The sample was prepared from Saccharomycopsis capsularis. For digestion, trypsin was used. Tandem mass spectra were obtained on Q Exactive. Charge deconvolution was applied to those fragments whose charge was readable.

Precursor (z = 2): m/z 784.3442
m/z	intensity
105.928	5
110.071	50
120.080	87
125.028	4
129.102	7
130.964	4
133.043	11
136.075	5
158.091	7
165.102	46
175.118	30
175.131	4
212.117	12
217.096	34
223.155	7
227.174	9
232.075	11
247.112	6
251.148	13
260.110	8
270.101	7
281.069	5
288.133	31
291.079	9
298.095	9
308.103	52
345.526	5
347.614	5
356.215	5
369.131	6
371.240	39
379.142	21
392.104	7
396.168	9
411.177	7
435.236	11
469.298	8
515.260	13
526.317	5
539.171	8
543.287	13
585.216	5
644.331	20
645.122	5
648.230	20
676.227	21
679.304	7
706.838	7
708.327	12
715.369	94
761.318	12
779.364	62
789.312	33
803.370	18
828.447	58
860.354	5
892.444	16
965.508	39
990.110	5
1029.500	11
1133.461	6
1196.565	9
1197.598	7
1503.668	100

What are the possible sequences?
FC[+57.0215]AC[+57.0215]HLATGDM[+15.9949]LR
Conf.: 99%
Close rivals: none

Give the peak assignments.
y7-CH4SO 715.369, Imm-F 120.080, y7 779.364, y8-CH4SO 828.447, b2 308.103, Imm-H 110.071, y9-CH4SO 965.508, y3-CH4SO 371.240, b6 789.312, y1 175.118, b5 676.227, b3 379.142, a5 648.230, y6-CH4SO 644.331, y8 892.444, y9^2 515.260, y5-CH4SO 543.287, y6 708.327, a6 761.318, y9 1029.500, y3 435.236, Imm-C(cam) 133.043, b4 539.171, int C[+57.0215]AC[+57.0215] 392.104, y1-NH3 158.091, int C[+57.0215]HL 411.177, int AC[+57.0215]H 369.131, b10 1133.461, b7 860.354

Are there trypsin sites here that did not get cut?
The peptide contains none.

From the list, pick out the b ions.
b2, b3, b4, b5, b6, b7 and b10.

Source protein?
Adenylate kinase (ADK1, A0AAV5QXF8, Saccharomycopsis crataegensis), residues 58 to 70.